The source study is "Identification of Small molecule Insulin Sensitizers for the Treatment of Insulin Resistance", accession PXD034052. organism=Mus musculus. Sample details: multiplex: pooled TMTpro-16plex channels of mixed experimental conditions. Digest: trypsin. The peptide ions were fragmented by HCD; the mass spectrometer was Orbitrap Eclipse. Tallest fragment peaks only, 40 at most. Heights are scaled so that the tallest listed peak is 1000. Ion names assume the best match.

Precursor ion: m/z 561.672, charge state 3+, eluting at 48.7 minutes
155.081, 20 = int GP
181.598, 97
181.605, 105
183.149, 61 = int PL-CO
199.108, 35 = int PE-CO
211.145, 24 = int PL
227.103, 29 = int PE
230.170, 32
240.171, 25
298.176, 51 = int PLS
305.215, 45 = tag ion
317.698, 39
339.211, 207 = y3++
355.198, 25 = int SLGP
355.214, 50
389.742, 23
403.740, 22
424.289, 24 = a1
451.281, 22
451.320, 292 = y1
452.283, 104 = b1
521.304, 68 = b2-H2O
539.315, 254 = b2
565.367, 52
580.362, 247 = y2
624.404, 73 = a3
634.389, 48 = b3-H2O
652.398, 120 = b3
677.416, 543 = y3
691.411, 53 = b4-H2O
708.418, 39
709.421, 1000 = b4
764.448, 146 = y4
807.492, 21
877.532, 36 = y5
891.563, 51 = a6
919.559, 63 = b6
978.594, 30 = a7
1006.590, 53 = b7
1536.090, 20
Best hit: (tmtpro)-FSLGPLSPEK(tmtpro)
Confidence in the match: 99%
Elemental formula: C66[13C]14H129N13[15N]4O21; Calculated monoisotopic mass: 1681.9900 Da; Backbone bonds with an ion: 9 of 9; Precursor neutral mass: 1681.994 Da